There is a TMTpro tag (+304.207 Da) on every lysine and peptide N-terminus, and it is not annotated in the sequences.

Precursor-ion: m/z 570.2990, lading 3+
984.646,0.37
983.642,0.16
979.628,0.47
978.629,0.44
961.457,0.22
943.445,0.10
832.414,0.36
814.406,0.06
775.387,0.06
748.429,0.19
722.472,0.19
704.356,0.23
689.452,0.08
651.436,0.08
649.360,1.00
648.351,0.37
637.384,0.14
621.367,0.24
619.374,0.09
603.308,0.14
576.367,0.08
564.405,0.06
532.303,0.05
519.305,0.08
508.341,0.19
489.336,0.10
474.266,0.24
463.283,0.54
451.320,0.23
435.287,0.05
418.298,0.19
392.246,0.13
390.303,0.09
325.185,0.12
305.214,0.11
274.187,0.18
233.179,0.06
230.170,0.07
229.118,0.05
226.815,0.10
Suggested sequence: SAWVEGATEAEVR
Probability: 99%
Neutral mass: 1707.875 Da | Residues whose order the peaks leave open: A10-E11, V12-R13
Annotation:
| m/z | ion |
|---|---|
| 229.12 | internal VE |
| 274.19 | y2 |
| 305.21 | whole tag |
| 392.25 | b1 |
| 435.29 | a2 |
| 463.28 | b2 |
| 474.27 | y4 |
| 603.31 | y5 |
| 621.37 | a3 |
| 649.36 | b3 |
| 704.36 | y6 |
| 748.43 | b4 |
| 775.39 | y7 |
| 814.41 | y8-H2O |
| 832.41 | y8 |
| 943.45 | y9-H2O |
| 961.46 | y9 |

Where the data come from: The proteins underwent trypsin digestion. MS instrument: Orbitrap Fusion Lumos.